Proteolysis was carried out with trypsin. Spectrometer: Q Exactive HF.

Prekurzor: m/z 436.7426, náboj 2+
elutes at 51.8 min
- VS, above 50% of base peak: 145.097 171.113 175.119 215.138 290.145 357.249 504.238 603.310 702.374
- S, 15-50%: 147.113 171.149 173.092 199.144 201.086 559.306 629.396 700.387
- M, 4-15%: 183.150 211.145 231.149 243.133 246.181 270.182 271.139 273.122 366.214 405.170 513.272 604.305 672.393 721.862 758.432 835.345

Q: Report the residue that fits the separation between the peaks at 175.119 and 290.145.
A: The gap amounts to 115.026; the matching residue is aspartate (D) at residue mass 115.027.

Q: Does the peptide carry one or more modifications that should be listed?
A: No, none to report.

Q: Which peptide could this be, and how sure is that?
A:
  AVVVVDDR (prob. 0.99)

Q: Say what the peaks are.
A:
m/z 171.113: b(2)
m/z 171.149: VV-CO internal
m/z 175.119: y(1)
m/z 199.144: VV internal
m/z 270.182: b(3)
m/z 273.122: y(2)-NH3
m/z 290.145: y(2)
m/z 405.170: y(3)
m/z 504.238: y(4)
m/z 603.310: y(5)
m/z 702.374: y(6)

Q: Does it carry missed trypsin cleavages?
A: No, none.

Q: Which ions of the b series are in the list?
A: b2 and b3.